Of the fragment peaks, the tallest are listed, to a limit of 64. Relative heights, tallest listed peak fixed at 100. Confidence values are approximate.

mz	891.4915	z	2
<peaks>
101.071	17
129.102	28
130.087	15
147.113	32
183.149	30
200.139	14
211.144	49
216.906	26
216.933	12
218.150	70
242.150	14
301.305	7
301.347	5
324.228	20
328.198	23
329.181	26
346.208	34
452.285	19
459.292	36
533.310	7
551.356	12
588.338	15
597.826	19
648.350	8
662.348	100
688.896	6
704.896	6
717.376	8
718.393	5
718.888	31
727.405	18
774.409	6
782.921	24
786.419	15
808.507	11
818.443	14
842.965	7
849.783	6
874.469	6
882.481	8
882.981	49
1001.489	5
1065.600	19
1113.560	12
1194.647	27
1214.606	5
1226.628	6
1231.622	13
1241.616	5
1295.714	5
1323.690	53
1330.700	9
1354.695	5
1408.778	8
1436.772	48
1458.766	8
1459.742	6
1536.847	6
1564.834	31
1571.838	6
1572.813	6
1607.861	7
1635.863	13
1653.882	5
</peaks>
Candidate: PLLQVTRQEEELQAK
Conf.: 99%
Other candidates: none
Modified residues: none
Calculated monoisotopic mass: 1780.9683 Da
Share of listed intensity explained: 87%
Bonds covered: 12 of 14
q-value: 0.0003
Source protein: Myosin-10 (Myh10, Q61879)
Protein's organism: Mus musculus
Order not fixed by the main ion series: T6-R7, Q8-E9
Identified fragments: 662.35 (b11++), 218.15 (y2), 1323.69 (b11), 211.14 (b2), 882.98 (precursor-NH3++), 1436.77 (b12), 459.29 (y4), 346.21 (y3), 147.11 (y1), 1564.83 (b13), 718.89 (b12++), 183.15 (a2), 129.10 (y1-H2O), 1194.65 (b10), 329.18 (y3-NH3), 782.92 (b13++), 328.20 (y3-H2O), 324.23 (b3), 1065.60 (b9), 597.83 (b10++), 452.29 (b4), 101.07 (immonium Q), 588.34 (y5), 130.09 (y1-NH3), 786.42 (y13++), 818.44 (b14++), 242.15 (int(LQ)), 200.14 (y2-H2O), 1635.86 (b14), 1231.62 (y10), 551.36 (b5), 1113.56 (y9-NH3), 808.51 (b7), 1330.70 (y11), 717.38 (y6), 1408.78 (a12), 882.48 (precursor-H2O++), 1458.77 (y12), 842.97 (y14++), 533.31 (b9++), 1571.84 (y13), 774.41 (b13-NH3++), 1536.85 (a13), 1214.61 (y10-NH3)

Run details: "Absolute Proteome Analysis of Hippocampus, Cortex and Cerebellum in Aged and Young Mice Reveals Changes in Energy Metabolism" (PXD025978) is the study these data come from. Sample: Mus musculus. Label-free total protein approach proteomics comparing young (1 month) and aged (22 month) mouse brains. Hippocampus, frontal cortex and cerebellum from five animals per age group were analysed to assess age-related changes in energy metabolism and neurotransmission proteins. The sample: strain: C57BL/10J; extract: SDS lysate, MED FASP LysC and trypsin digest. Digestion was done with trypsin. Fragment spectra were generated by HCD and measured on Q Exactive HF.